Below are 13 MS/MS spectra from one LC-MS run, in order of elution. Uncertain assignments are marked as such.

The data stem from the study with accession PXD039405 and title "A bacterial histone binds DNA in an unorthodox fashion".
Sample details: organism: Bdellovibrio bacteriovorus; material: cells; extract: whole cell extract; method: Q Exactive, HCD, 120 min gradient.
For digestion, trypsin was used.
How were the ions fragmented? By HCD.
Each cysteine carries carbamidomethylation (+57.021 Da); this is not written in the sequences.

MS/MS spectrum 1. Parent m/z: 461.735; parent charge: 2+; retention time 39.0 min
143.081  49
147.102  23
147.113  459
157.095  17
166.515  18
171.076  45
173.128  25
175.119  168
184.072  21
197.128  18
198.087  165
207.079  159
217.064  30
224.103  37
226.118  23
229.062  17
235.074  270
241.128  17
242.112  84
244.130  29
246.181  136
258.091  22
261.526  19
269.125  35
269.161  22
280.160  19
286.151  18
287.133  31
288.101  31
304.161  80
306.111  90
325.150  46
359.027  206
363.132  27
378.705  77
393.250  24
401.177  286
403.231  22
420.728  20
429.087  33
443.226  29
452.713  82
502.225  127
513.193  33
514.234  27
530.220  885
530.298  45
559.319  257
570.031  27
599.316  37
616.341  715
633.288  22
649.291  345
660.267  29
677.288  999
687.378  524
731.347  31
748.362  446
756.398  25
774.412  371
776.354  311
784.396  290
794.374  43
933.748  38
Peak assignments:
- y(1), 147.113
- y(2), 246.181
- b(2)-NH3, 269.125
- b(2), 286.151
- y(3), 393.250
- b(3), 401.177
- a(4), 502.225
- b(4)-NH3, 513.193
- b(4), 530.220
- a(5), 649.291
- b(5)-NH3, 660.267
- b(5), 677.288
- a(6), 748.362
- b(6), 776.354
Top candidate: REDEFVK
Conf.: firm
Runners-up: -
Elemental formula: C40H63N11O14 | Backbone bonds with an ion: 5 of 6 | Measured neutral mass: 921.455 Da | Order taken from the database: R1-E2

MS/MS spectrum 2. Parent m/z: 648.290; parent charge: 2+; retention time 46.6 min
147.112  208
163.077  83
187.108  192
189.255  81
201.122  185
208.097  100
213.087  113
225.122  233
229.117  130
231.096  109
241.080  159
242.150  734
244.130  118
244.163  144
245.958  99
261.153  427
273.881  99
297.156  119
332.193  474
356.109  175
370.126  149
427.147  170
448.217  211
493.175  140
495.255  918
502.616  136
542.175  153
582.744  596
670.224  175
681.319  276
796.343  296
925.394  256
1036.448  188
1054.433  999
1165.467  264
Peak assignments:
- y(1), 147.112
- b(2)-NH3, 225.122
- b(2), 242.150
- y(2)-NH3, 244.130
- y(2), 261.153
- y(3), 332.193
- y(4), 495.255
- y(10)-H2O(2+), 582.744
- y(6), 681.319
- y(7), 796.343
- y(8), 925.394
- y(9), 1054.433
- y(10)-NH3, 1165.467
Top candidate: IQEEDADYANK
Conf.: firm
Runners-up: -
Elemental formula: C54H82N14O23 | Backbone bonds with an ion: 8 of 10 | Measured neutral mass: 1294.565 Da | Order taken from the database: I1-Q2, A6-D7

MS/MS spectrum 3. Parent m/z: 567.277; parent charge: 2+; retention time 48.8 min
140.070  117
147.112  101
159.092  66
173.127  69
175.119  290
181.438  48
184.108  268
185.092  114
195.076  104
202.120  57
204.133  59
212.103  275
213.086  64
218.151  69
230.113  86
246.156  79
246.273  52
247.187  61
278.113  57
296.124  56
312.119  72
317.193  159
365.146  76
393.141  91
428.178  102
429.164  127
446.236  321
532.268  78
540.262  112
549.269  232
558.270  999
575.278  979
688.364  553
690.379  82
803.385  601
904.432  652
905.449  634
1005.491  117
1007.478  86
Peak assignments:
- y(1), 175.119
- a(2), 202.120
- b(2)-H2O, 212.103
- b(2)-NH3, 213.086
- b(2), 230.113
- y(2), 246.156
- y(3), 317.193
- b(4)-H2O, 428.178
- b(4)-NH3, 429.164
- y(4), 446.236
- prec-H2O(2+), 558.270
- y(5), 575.278
- y(6), 688.364
- y(7), 803.385
- y(8), 904.432
- y(9), 1005.491
Top candidate: QTTDIEEAAR
Conf.: firm
Runners-up: -
Elemental formula: C45H76N14O20 | Backbone bonds with an ion: 9 of 9 | Measured neutral mass: 1132.539 Da | Order taken from the database: none

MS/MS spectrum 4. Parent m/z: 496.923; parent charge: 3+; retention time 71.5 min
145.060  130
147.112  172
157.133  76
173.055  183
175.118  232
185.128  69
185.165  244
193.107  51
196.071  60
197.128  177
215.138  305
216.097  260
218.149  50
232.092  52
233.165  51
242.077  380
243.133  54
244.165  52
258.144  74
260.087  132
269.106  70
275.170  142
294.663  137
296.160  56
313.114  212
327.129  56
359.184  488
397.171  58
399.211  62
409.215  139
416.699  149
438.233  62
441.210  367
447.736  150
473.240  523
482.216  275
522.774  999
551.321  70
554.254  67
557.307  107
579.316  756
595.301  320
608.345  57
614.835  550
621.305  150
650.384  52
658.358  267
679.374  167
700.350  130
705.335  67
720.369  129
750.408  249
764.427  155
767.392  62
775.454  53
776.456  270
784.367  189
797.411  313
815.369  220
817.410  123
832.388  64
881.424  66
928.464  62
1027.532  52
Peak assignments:
- y(1), 147.112
- y(2), 244.165
- b(2), 269.106
- y(7)(2+), 399.211
- y(8)(2+), 447.736
- b(4), 482.216
- b(5), 595.301
- y(7), 797.411
Top candidate: HMVNLPPNDLNPK
Conf.: good
Runners-up: -
Elemental formula: C65H105N19O19S | Backbone bonds with an ion: 6 of 12 | Measured neutral mass: 1487.747 Da | Order taken from the database: H1-M2, V3-N4, P7-N11

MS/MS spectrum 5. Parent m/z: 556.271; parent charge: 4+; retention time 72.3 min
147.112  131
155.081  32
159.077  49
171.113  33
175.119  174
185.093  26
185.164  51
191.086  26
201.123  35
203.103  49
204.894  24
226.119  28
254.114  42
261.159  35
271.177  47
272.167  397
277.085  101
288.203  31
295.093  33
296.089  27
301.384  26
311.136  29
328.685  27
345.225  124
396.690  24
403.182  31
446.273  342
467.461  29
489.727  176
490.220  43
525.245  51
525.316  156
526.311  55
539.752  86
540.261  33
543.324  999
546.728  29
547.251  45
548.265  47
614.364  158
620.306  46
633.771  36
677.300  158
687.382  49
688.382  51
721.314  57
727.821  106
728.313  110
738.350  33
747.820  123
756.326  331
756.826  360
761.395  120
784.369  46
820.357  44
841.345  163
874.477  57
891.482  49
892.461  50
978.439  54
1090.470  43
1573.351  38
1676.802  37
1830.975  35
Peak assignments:
- int GP, 155.081
- b(2), 159.077
- int LG, 171.113
- y(1), 175.119
- int GPA, 226.119
- y(2)-NH3, 271.177
- y(5)(2+), 272.167
- y(2), 288.203
- y(3), 345.225
- y(4), 446.273
- b(10)(2+), 489.727
- y(5)-H2O, 525.316
- y(5), 543.324
- y(6), 614.364
- b(14)(2+), 727.821
- b(15)-NH3(2+), 747.820
- b(15)(2+), 756.326
- b(15)(2+) 13C, 756.826
- b(8), 784.369
- b(10), 978.439
Top candidate: ASSSNSHLGHVFDDGPAPTGLR
Conf.: firm
Runners-up: -
Elemental formula: C94H144N30O33 | Backbone bonds with an ion: 11 of 21 | Measured neutral mass: 2221.055 Da | Order taken from the database: A1-S2, S3-L8, G9-H10, V11-D14

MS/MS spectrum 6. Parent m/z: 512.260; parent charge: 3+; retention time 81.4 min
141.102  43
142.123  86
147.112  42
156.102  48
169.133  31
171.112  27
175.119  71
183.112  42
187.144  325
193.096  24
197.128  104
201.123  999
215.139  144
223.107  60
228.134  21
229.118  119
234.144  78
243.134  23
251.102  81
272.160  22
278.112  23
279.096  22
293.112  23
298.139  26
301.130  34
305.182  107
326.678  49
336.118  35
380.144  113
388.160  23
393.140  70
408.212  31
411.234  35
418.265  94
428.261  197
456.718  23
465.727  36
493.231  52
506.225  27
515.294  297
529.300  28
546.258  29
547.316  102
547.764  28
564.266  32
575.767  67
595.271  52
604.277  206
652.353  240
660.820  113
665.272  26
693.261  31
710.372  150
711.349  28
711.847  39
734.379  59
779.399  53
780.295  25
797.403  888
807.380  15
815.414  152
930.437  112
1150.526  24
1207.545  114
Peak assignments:
- int LG, 171.112
- y(1), 175.119
- a(2), 187.144
- b(2)-H2O, 197.128
- b(2), 215.139
- int LGG, 228.134
- int YD-CO, 251.102
- int TLG, 272.160
- int GGY, 278.112
- int YD, 279.096
- int YH, 301.130
- y(6)(2+), 326.678
- int GYD, 336.118
- int YHS, 388.160
- int GGYD, 393.140
- y(7)(2+), 408.212
- y(4)-NH3, 411.234
- y(4), 428.261
- y(8)-H2O(2+), 456.718
- y(8)(2+), 465.727
- y(5), 515.294
- y(10)(2+), 575.767
- y(11)-H2O(2+), 595.271
- y(11)(2+), 604.277
- y(6), 652.353
- y(12)(2+), 660.820
- y(13)(2+), 711.349
- y(13)(2+) 13C, 711.847
- y(7)-H2O, 797.403
- y(7), 815.414
- y(8), 930.437
- y(10), 1150.526
- y(11), 1207.545
Top candidate: ITLGGYDYHSPGVR
Conf.: firm
Runners-up: -
Elemental formula: C69H103N19O21 | Backbone bonds with an ion: 10 of 13 | Measured neutral mass: 1533.758 Da | Order taken from the database: G5-Y6, P11-V13

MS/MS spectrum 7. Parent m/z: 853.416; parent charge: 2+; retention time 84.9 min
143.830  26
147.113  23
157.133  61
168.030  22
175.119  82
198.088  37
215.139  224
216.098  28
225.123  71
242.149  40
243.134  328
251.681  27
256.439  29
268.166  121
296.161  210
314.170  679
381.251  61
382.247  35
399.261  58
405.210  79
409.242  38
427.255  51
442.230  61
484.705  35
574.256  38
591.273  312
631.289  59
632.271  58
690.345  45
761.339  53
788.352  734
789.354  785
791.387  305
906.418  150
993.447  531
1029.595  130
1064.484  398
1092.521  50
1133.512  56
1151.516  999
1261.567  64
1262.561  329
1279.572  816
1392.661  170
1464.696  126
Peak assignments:
- y(1), 175.119
- int QS-H2O, 198.088
- a(2), 215.139
- int QS, 216.098
- b(2)-H2O, 225.123
- int IQ, 242.149
- b(2), 243.134
- b(3)-H2O, 296.161
- b(3), 314.170
- a(4), 399.261
- y(3), 405.210
- b(4)-H2O, 409.242
- b(4), 427.255
- y(5), 591.273
- y(12)-H2O(2+), 631.289
- y(6), 690.345
- y(7), 791.387
- y(8), 906.418
- y(9), 993.447
- y(10), 1064.484
- y(11)-H2O, 1133.512
- y(11), 1151.516
- y(12)-H2O, 1261.567
- y(12)-NH3, 1262.561
- y(12), 1279.572
- y(13), 1392.661
Top candidate: ELAIQSASDTVGETER
Conf.: firm
Runners-up: -
Elemental formula: C69H116N20O30 | Backbone bonds with an ion: 12 of 15 | Measured neutral mass: 1704.817 Da | Order taken from the database: E1-L2, G12-E13, T14-E15

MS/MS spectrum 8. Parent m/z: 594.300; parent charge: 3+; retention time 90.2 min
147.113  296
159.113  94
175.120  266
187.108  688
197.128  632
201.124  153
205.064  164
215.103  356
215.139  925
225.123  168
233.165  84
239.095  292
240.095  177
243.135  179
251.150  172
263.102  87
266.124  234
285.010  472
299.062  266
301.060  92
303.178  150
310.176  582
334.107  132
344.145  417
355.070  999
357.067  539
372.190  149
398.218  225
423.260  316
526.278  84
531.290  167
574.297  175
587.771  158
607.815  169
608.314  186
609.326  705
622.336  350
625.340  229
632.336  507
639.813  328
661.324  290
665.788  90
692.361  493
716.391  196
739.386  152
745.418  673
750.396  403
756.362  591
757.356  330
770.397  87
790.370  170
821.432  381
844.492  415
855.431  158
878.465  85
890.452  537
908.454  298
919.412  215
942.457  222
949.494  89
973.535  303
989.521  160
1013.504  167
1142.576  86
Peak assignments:
- y(1), 147.113
- a(2), 215.139
- b(2)-H2O, 225.123
- b(2), 243.135
- y(2), 310.176
- int M[Oxidation]GE, 334.107
- b(3)-H2O, 372.190
- int FIH, 398.218
- y(3), 423.260
- int FIHQ, 526.278
- y(11)-CH4SO(2+), 607.815
- y(11)-CH4SO(2+) 13C, 608.314
- y(5), 609.326
- b(5)-H2O, 622.336
- y(11)(2+), 639.813
- y(6)-CH4SO, 692.361
- b(6)-H2O, 750.396
- y(6), 756.362
- b(7)-H2O, 821.432
- y(7), 855.431
- y(8)-CH4SO, 878.465
- b(8)-H2O, 908.454
- y(8), 942.457
- y(9), 1013.504
Top candidate: ELFIHQASVM[Oxidation]GEIYK
Conf.: firm
Runners-up: -
Elemental formula: C81H125N19O24S | Backbone bonds with an ion: 10 of 14 | Measured neutral mass: 1779.878 Da | Order taken from the database: E1-L2, F3-I4, H5-Q6, G11-E12

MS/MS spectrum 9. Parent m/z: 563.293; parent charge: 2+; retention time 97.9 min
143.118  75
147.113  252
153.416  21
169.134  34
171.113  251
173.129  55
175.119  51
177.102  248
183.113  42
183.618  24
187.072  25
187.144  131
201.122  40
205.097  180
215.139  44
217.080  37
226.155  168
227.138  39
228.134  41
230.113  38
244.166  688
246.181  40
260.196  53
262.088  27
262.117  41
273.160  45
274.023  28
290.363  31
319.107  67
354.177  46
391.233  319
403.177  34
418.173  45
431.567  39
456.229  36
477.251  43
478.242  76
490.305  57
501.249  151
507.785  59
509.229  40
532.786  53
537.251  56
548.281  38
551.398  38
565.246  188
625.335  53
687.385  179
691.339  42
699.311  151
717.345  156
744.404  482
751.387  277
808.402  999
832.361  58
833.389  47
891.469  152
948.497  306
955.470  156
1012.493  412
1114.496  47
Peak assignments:
- a(2), 143.118
- y(1), 147.113
- b(2), 171.113
- int GF-CO, 177.102
- int GF, 205.097
- y(2)-H2O, 226.155
- y(2)-NH3, 227.138
- y(2), 244.166
- int GGM[Oxidation], 262.088
- int GFG, 262.117
- int GGGM[Oxidation], 319.107
- y(3), 391.233
- y(9)(2+), 478.242
- y(4), 490.305
- y(7)-CH4SO, 687.385
- b(8)-H2O, 717.345
- y(8)-CH4SO, 744.404
- y(7), 751.387
- y(8), 808.402
- y(9)-CH4SO, 891.469
- y(10)-CH4SO, 948.497
- y(9), 955.470
- y(10), 1012.493
Top candidate: LGFGGGM[Oxidation]VFPK
Conf.: firm
Runners-up: -
Elemental formula: C53H80N12O13S | Backbone bonds with an ion: 8 of 10 | Measured neutral mass: 1124.571 Da | Order taken from the database: G5-M7

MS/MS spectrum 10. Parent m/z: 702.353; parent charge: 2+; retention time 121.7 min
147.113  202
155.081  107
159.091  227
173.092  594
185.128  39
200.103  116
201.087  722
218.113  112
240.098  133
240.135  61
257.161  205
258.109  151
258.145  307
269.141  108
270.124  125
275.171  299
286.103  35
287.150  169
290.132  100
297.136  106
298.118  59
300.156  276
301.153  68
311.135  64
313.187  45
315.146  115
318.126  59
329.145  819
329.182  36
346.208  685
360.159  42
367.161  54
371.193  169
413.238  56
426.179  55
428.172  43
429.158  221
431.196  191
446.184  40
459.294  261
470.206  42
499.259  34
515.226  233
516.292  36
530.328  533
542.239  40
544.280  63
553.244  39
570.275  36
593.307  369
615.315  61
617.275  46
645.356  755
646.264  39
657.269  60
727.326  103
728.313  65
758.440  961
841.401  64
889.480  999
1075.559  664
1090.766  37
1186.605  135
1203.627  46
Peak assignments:
- y(1), 147.113
- imm W, 159.091
- a(2), 173.092
- int AL, 185.128
- int AQ, 200.103
- b(2), 201.087
- int EQ-H2O, 240.098
- y(2)-H2O, 257.161
- int EQ, 258.109
- y(2)-NH3, 258.145
- y(2), 275.171
- int QW-CO, 287.150
- int WM-CO, 290.132
- int LDA, 300.156
- a(3), 301.153
- b(3)-H2O, 311.135
- int LAQ, 313.187
- int QW, 315.146
- int WM, 318.126
- b(3), 329.145
- y(3)-NH3, 329.182
- y(3), 346.208
- int MLD, 360.159
- int DALA, 371.193
- int LDAL, 413.238
- int MLDA, 431.196
- int QWM, 446.184
- y(4), 459.294
- b(4), 515.226
- y(5), 530.328
- y(10)-H2O(2+), 593.307
- y(6), 645.356
- b(5), 646.264
- y(7), 758.440
- y(8), 889.480
- y(9), 1075.559
- y(10), 1203.627
Top candidate: AEQWMLDALAQK
Conf.: tentative
Runners-up: AEQWMIDALAQK (tentative)
The sequence fits with Ile and with Leu.
Measured neutral mass: 1402.691 Da

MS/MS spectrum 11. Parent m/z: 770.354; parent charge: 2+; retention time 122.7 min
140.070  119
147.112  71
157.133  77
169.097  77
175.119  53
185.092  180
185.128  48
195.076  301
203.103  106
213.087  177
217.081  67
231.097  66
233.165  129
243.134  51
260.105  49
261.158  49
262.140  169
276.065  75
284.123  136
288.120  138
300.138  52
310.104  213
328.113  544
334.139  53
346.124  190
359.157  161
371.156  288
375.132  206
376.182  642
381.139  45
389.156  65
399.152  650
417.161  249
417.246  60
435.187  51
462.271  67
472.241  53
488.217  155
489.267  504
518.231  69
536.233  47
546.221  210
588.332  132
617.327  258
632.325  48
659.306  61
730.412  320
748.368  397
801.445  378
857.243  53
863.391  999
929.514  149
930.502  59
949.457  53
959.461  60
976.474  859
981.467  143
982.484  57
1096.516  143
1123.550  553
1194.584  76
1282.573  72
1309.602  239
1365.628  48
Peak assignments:
- y(1), 147.112
- a(2), 203.103
- b(2)-H2O, 213.087
- int TD, 217.081
- b(2), 231.097
- int FI-CO, 233.165
- int CV, 260.105
- int FI, 261.158
- y(2), 262.140
- int DC, 276.065
- int TDA, 288.120
- b(3)-H2O, 328.113
- int DAF, 334.139
- b(3), 346.124
- y(3)-NH3, 359.157
- int DCV, 375.132
- y(3), 376.182
- b(4)-H2O, 399.152
- b(4), 417.161
- int TDAF, 435.187
- y(4)-NH3, 472.241
- int IDCV, 488.217
- y(4), 489.267
- b(5)-H2O, 546.221
- y(5), 588.332
- b(6)-H2O, 659.306
- y(6), 748.368
- y(7), 863.391
- y(8)-NH3, 959.461
- y(8), 976.474
- y(9), 1123.550
- y(10), 1194.584
- y(11), 1309.602
Top candidate: ETDAFIDCVLNDK
Conf.: firm
Runners-up: -
Elemental formula: C65H102N16O25S | Backbone bonds with an ion: 11 of 12 | Measured neutral mass: 1538.693 Da | Order taken from the database: E1-T2

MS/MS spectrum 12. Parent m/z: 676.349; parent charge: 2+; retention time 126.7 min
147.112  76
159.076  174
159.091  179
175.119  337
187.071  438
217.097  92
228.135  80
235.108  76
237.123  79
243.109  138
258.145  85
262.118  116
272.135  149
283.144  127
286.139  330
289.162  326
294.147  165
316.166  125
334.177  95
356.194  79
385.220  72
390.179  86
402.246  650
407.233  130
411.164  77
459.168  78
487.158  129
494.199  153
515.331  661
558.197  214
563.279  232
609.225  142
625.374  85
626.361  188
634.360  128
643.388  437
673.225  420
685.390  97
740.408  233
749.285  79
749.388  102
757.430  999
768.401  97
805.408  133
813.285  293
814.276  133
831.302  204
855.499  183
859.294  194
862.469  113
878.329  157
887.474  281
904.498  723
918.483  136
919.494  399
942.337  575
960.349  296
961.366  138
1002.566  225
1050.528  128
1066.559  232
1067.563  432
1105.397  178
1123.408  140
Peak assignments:
- y(1), 147.112
- a(2), 159.076
- b(2), 187.071
- a(3), 258.145
- b(3), 286.139
- y(2), 294.147
- y(3), 407.233
- y(5), 634.360
- y(6)-CH4SO, 685.390
- y(6), 749.388
- y(7), 862.469
- y(8), 919.494
- y(9)-CH4SO, 1002.566
- y(9), 1066.559
Top candidate: DAVFGLDVQLM[Oxidation]K
Conf.: firm
Runners-up: -
Elemental formula: C60H98N14O19S | Backbone bonds with an ion: 9 of 11 | Measured neutral mass: 1350.683 Da | Order taken from the database: D1-A2, V8-Q9
Apparently also in the isolation window: DM[Oxidation]SHADWTYFNQLLNR [z=3] - y(1) 175.119, y(2) 289.162, y(3) 402.246, b(4) 487.158, y(4) 515.331, b(5) 558.197, y(5) 643.388, b(6) 673.225, y(6) 757.430, y(7) 904.498, b(8) 960.349, y(8) 1067.563, b(9) 1123.408

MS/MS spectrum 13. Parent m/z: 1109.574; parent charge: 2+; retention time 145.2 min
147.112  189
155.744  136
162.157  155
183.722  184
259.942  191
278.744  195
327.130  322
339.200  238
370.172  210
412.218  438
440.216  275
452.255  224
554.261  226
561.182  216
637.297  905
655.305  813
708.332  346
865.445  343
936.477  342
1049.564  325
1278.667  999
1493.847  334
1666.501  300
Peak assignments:
- y(1), 147.112
- b(4), 327.130
- a(5), 412.218
- b(5), 440.216
- y(4), 452.255
- b(6), 554.261
- b(7)-H2O, 637.297
- b(7), 655.305
- b(8)-H2O, 708.332
- y(8), 865.445
- y(9), 936.477
- y(10), 1049.564
- y(12), 1278.667
Top candidate: [Gln->pyro-Glu]-QGTGINTATITQIAQDVAAAYK
Conf.: good
Runners-up: -
Elemental formula: C96H156N26O34 | Backbone bonds with an ion: 10 of 21 | Measured neutral mass: 2217.133 Da | Order taken from the database: Q1-G4, A8-I10, T11-Q12, Q15-A18, A19-Y21